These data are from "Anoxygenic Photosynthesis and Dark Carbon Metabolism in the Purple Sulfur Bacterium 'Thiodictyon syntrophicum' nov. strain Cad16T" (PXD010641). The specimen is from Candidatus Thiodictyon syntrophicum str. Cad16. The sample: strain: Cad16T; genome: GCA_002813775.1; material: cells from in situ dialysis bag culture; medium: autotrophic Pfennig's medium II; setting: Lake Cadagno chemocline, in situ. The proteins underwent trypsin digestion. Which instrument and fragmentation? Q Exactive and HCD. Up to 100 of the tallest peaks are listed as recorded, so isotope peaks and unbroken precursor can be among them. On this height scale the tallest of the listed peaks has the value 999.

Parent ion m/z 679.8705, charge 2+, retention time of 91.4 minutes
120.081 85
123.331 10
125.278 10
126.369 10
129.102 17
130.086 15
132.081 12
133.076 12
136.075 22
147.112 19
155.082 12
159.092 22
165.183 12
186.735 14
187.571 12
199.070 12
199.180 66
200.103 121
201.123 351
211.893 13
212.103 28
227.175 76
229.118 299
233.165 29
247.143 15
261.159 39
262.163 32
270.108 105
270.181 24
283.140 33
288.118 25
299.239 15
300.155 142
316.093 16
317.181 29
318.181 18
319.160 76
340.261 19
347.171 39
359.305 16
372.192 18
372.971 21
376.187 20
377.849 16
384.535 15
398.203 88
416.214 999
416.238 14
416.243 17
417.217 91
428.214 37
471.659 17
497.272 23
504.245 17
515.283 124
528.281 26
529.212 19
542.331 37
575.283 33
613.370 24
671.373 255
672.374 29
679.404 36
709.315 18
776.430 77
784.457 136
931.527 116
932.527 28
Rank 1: DLAQFLGVVPGDK (0.99)
Chemical formula: C62H99N15O19; Explained intensity: 78%; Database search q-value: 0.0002; Precursor neutral mass: 1357.726 Da
Interpreted peaks:
147.112,y1
319.160,y3
416.214,y4
515.283,y5
671.373,y7
784.457,y8
931.527,y9
229.118,b2
300.155,b3
428.214,b4
575.283,b5
129.102,y1-18
130.086,y1-17
398.203,y4-18
497.272,y5-18
201.123,a2
155.082,int. PG
200.103,int. AQ
233.165,int. FL-28
261.159,int. FL
270.108,int. PGD
270.181,int. LGV
318.181,int. FLG
347.171,int. AQF
120.081,imm. F
417.217,y4+i
672.374,y7+i
932.527,y9+i